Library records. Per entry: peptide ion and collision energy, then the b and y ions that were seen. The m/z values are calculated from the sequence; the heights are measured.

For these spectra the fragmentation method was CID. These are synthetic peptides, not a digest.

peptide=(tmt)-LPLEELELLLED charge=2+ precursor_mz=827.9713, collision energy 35
1) 343.25 (12.5) [b1]
2) 376.17 (31.2) [y3]
3) 489.26 (18.7) [y4]
4) 602.34 (12.5) [y5]
5) 731.38 (12.5) [y6]
6) 811.48 (6.2) [b5]
7) 924.56 (12.5) [b6]
8) 1053.60 (31.2) [b7]
9) 1166.69 (68.7) [b8]
10) 1279.77 (100.0) [b9]
11) 1312.69 (6.2) [y11]
12) 1392.86 (12.5) [b10]

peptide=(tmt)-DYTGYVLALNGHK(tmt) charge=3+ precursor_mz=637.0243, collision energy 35
1) 257.17 (19.0) [y2²⁺]
2) 285.68 (9.0) [y3²⁺]
3) 342.70 (20.0) [y4²⁺]
4) 345.20 (3.0) [b1]
5) 376.28 (59.0) [y1]
6) 399.25 (18.0) [y5²⁺]
7) 434.76 (16.0) [y6²⁺]
8) 491.31 (16.0) [y7²⁺]
9) 508.26 (4.0) [b2]
10) 513.33 (47.0) [y2]
11) 540.84 (3.0) [y8²⁺]
12) 570.36 (78.0) [y3]
13) 609.31 (7.0) [b3]
14) 622.37 (17.0) [y9²⁺]
15) 650.88 (1.0) [y10²⁺]
16) 666.33 (23.0) [b4]
17) 684.40 (91.0) [y4]
18) 701.41 (5.0) [y11²⁺]
19) 767.40 (29.0) [b12²⁺]
20) 782.94 (7.0) [y12²⁺]
21) 797.48 (30.0) [y5]
22) 829.39 (59.0) [b5]
23) 868.52 (31.0) [y6]
24) 928.46 (100.0) [b6]
25) 981.60 (7.0) [y7]
26) 1041.55 (26.0) [b7]
27) 1112.58 (35.0) [b8]
28) 1225.67 (10.0) [b9]
29) 1243.74 (3.0) [y9]
30) 1339.71 (4.0) [b10]
31) 1396.73 (6.0) [b11]

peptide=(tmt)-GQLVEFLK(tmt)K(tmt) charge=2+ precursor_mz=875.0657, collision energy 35
1) 287.19 (11.0) [b1]
2) 376.28 (33.0) [y1]
3) 415.25 (55.0) [b2]
4) 497.35 (17.0) [y4²⁺]
5) 528.33 (70.0) [b3]
6) 561.87 (6.0) [y5²⁺]
7) 611.40 (7.0) [y6²⁺]
8) 627.40 (63.0) [b4]
9) 667.94 (12.0) [y7²⁺]
10) 687.43 (49.0) [b8²⁺]
11) 731.97 (17.0) [y8²⁺]
12) 733.53 (79.0) [y2]
13) 756.45 (95.0) [b5]
14) 846.62 (55.0) [y3]
15) 903.51 (47.0) [b6]
16) 993.69 (96.0) [y4]
17) 1016.60 (37.0) [b7]
18) 1122.73 (100.0) [y5]
19) 1221.80 (65.0) [y6]
20) 1334.88 (27.0) [y7]
21) 1373.86 (32.0) [b8]
22) 1462.94 (7.0) [y8]

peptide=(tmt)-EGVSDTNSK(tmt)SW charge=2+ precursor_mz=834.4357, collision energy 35
1) 359.21 (18.0) [b1]
2) 416.23 (14.0) [b2]
3) 515.30 (22.0) [b3]
4) 602.33 (10.0) [b4]
5) 649.39 (9.0) [y3]
6) 688.87 (36.0) [b9²⁺]
7) 717.36 (100.0) [b5]
8) 732.39 (63.0) [b10²⁺]
9) 736.42 (11.0) [y4]
10) 818.41 (11.0) [b6]
11) 850.46 (12.0) [y5]
12) 932.45 (10.0) [b7]
13) 951.51 (95.0) [y6]
14) 1019.48 (7.0) [b8]
15) 1066.54 (12.0) [y7]
16) 1153.57 (35.0) [y8]
17) 1252.64 (6.0) [y9]
18) 1309.66 (25.0) [y10]